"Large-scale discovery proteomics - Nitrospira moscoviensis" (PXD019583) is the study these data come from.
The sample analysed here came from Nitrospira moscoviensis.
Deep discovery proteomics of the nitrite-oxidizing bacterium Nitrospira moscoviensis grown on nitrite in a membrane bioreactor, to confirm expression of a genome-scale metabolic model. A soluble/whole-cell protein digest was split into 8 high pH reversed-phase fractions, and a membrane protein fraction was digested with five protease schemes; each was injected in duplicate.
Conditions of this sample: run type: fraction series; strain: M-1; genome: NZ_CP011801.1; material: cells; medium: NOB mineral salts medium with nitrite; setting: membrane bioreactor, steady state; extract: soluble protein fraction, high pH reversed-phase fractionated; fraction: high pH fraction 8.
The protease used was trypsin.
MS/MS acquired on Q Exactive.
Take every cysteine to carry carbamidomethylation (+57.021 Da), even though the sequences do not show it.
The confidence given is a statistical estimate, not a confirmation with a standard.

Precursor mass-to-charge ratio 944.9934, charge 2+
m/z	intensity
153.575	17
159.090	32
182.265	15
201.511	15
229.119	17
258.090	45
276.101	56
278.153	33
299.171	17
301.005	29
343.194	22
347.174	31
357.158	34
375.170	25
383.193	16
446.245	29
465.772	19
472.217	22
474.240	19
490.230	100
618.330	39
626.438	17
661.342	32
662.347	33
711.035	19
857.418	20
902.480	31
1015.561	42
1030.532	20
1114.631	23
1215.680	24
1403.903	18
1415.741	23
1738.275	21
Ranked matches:
1. MGSVVEATVLANVKPDMK [near certain]
Modified residues: none
Matched intensity: 64%
Source protein: NAD-dependent aldehyde dehydrogenase (NITMOv2_4299, A0A0K2GIB6)
Species: Nitrospira moscoviensis
Observed mass: 1887.972 Da
Residues the ladder does not order: M1-S3, E6-A7, A11-V13, P15-D16, M17-K18
Ion assignments: internal VE (229.119); b3-H2O (258.090); b3 (276.101); y2 (278.153); internal LAN (299.171); a4 (347.174); b4-H2O (357.158); b4 (375.170); a5 (446.245); y4-H2O (472.217); b5 (474.240); y4 (490.230); y5 (618.330); y8 (902.480); y9 (1015.561); y10 (1114.631); y11 (1215.680); y13 (1415.741)